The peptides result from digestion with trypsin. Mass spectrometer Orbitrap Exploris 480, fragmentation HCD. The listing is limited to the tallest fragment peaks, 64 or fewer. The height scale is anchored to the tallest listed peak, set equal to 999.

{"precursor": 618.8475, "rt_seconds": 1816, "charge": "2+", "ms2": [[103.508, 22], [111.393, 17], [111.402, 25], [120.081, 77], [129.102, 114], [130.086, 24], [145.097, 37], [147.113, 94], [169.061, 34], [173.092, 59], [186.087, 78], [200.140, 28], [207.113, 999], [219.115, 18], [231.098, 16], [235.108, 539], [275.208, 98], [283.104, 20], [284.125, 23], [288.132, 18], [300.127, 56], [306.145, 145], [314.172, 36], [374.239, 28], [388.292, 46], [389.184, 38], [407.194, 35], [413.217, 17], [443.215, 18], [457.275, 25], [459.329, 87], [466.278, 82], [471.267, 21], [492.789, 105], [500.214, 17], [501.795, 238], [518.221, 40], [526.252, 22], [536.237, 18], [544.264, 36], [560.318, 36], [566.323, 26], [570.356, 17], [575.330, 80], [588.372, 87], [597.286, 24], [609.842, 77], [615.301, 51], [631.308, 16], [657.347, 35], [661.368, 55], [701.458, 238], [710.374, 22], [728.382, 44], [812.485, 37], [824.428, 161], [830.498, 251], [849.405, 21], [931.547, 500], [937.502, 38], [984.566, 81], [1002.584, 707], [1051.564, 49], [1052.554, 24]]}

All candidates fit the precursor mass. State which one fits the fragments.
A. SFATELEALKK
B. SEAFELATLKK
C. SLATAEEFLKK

Choice A, SFATELEALKK.

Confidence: firm, 99%
Fragment matches: {"y1": 147.113, "y2": 275.208, "y3": 388.292, "y4": 459.329, "y5": 588.372, "y6": 701.458, "y7": 830.498, "y8": 931.547, "y8²⁺": 466.278, "y9": 1002.584, "y9²⁺": 501.795, "y10²⁺": 575.330, "b2": 235.108, "b3": 306.145, "b4": 407.194, "b5": 536.237, "b8": 849.405, "y1-H2O": 129.102, "y1-NH3": 130.086, "y5-H2O": 570.356, "y7-H2O": 812.485, "y8-H2O²⁺": 457.275, "y9-H2O": 984.566, "y9-H2O²⁺": 492.789, "y10-H2O²⁺": 566.323, "b3-H2O": 288.132, "b4-H2O": 389.184, "b5-H2O": 518.221, "b6-H2O": 631.308, "a2": 207.113, "p-H2O²⁺": 609.842, "int(AT-CO)": 145.097, "int(AT)": 173.092, "int(FA)": 219.115, "int(TE)": 231.098, "int(LEA)": 314.172, "int(ELEA)": 443.215, "Imm-F": 120.081}
Likely co-fragmented peptide: GQNIYTWNIK, 2+, precursor 618.82. Ions: b2 186.087, y3 374.239, b4 413.217, y4 560.318, y5 661.368, y6 824.428, y8 1051.564